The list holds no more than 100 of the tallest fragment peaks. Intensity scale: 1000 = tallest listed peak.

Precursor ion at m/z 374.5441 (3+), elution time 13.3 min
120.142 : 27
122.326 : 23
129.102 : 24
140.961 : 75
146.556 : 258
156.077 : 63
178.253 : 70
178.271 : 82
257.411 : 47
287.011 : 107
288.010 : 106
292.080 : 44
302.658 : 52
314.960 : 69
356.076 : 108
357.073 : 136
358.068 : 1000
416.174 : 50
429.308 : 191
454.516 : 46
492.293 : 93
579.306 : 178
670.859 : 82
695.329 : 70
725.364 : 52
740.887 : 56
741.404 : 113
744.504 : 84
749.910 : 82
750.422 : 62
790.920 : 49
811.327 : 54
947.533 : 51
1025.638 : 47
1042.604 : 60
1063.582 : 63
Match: RVRDAPAVTH
Confidence: highly likely
Chemical formula: C47H80N18O14
Theoretical neutral mass: 1120.6101 Da
Mass error: +0.3 ppm
Backbone bonds with an ion: 3 of 9
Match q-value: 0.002
Observed mass: 1120.610 Da
Matched peaks: 156.077 y1 | 579.306 z6 | 429.308 c3 | 492.293 c9(2+)

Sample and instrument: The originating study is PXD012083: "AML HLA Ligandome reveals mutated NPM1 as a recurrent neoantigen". The material is from Homo sapiens. Experimental condition: clinical group: acute myeloid leukemia; extract: HLA-bound peptides (immunoprecipitation). Protease treatment was omitted before the peptides were measured. The technique used to fragment the peptides was EThcD.